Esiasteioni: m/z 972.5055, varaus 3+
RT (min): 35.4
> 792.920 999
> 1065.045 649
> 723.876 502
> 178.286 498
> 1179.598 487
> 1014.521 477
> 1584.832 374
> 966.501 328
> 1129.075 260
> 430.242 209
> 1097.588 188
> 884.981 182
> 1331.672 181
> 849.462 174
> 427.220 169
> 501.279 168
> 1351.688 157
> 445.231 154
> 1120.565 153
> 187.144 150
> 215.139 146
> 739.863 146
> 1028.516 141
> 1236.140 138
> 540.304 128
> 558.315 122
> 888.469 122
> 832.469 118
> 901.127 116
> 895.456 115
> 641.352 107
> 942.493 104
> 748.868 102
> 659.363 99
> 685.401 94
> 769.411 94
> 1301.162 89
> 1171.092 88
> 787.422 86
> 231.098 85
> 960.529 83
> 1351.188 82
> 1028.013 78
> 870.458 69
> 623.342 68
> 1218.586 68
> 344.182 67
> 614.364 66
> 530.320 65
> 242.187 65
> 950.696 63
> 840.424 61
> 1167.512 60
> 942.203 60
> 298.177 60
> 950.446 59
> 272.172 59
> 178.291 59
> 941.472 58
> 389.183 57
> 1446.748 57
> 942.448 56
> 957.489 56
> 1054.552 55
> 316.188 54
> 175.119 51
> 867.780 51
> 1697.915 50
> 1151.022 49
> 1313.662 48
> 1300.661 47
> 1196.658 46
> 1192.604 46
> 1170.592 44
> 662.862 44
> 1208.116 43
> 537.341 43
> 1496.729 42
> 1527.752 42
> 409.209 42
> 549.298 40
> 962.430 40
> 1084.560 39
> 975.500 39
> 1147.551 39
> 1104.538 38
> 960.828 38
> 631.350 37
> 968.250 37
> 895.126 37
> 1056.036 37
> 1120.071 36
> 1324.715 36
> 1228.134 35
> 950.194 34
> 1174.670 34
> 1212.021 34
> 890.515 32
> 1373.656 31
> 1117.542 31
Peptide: TLTELTQTSGDALPYQVHQFAIAPASR (99%)
PTMs: none | Calculated mass: 2914.4825 Da | Mass error: +4.2 ppm | Bonds covered: 22 of 26 | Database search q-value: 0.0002 | Protein match: tRNA dimethylallyltransferase (miaA, Q8XDN3) | Protein positions: 181-207 | Species: Escherichia coli | Measured neutral mass: 2914.495 Da
Fragment annotation: 175.119 y1, 187.144 a2, 215.139 b2, 231.098 internal TE, 298.177 b3-H2O, 316.188 b3, 344.182 internal LTE, 389.183 internal PYQ, 427.220 b4-H2O, 430.242 y4, 445.231 b4, 501.279 y5, 530.320 a5, 540.304 b5-H2O, 549.298 y10^2+, 558.315 b5, 614.364 y6, 641.352 b6-H2O, 659.363 b6, 662.862 y12^2+, 685.401 y7, 769.411 b7-H2O, 787.422 b7, 792.920 y14^2+, 832.469 y8, 849.462 y15^2+, 870.458 b8-H2O, 884.981 y16^2+, 888.469 b8, 901.127 y25^3+, 942.493 y17^2+, 957.489 b9-H2O, 960.529 y9, 966.501 prec-H2O^3+, 975.500 b9, 1014.521 y19^2+, 1056.036 y20-H2O^2+, 1065.045 y20^2+, 1097.588 y10, 1120.071 y21-H2O^2+, 1120.565 y21-NH3^2+, 1129.075 y21^2+, 1147.551 b11, 1170.592 y22-H2O^2+, 1171.092 y22-NH3^2+, 1179.598 y22^2+, 1196.658 y11, 1208.116 b22^2+, 1218.586 b12, 1236.140 y23^2+, 1300.661 y24^2+, 1301.162 y24^2+ 13C, 1313.662 b13-H2O, 1324.715 y12, 1331.672 b13, 1351.188 y25^2+, 1351.688 y25^2+ 13C, 1584.832 y14, 1697.915 y15

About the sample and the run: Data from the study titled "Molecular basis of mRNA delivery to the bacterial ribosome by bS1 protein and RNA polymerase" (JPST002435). This sample is of Escherichia coli origin. Proteins were digested with trypsin. Instrument: Orbitrap Fusion Lumos; fragmentation: HCD.